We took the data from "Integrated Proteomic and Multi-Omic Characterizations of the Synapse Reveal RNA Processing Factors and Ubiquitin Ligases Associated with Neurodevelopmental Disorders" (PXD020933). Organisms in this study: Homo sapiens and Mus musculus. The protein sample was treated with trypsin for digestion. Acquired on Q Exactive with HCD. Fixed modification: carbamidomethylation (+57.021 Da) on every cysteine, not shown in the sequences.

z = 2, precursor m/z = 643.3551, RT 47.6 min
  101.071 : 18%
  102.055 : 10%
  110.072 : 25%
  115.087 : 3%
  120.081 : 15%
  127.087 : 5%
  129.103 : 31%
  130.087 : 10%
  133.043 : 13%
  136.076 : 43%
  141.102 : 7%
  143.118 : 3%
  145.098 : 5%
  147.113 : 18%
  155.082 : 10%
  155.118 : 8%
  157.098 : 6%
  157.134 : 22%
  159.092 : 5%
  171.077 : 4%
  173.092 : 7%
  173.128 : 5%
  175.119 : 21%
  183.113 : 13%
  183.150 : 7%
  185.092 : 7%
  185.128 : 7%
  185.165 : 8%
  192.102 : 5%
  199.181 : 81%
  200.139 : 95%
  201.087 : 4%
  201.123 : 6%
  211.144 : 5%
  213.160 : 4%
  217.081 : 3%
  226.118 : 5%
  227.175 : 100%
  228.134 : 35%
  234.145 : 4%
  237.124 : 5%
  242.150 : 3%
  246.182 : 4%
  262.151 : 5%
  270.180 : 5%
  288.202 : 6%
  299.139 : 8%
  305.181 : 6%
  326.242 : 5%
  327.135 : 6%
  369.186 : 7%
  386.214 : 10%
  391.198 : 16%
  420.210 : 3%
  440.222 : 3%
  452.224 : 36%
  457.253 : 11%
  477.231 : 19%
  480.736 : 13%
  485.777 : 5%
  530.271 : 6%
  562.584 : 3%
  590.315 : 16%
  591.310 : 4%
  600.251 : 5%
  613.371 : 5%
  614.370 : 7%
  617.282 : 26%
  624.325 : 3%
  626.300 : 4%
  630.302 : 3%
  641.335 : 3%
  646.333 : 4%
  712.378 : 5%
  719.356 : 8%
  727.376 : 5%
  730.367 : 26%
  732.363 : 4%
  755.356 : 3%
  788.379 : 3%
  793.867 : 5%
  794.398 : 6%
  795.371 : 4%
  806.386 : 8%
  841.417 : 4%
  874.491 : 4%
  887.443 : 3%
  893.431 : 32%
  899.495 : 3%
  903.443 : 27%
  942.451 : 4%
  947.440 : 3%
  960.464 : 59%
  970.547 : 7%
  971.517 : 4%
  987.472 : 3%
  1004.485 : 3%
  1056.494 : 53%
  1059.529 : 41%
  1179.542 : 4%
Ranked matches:
1. ILVGPSEIGDASK (almost certain, 99%)
Elemental formula: C56H96N14O20 | Calculated mass: 1284.6925 Da | Matched intensity: 40% | Backbone bonds with an ion: 11 of 12 | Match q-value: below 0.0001 | Precursor neutral mass: 1284.696 Da | Order not shown by the fragments: none
Interpreted peaks:
227.175: b2
199.181: a2
960.464: y10
1059.529: y11
452.224: y9 2+
129.103: y1-H2O
903.443: y9
477.231: y5
147.113: y1
590.315: y6
480.736: y10 2+
102.055: imm. E
130.087: y1-NH3
806.386: y8
719.356: y7
530.271: y11 2+
305.181: y3
270.180: int. LVG
326.242: b3
942.451: y10-H2O
234.145: y2
788.379: y8-H2O
420.210: y4
Likely also present: NIYYLCAPNR, charge 2, m/z 642.31; its peaks: y1 175.119, b2 228.134, y3 386.214, b3 391.198, y4 457.253, y5 617.282, y6 730.367, y7 893.431, y8 1056.494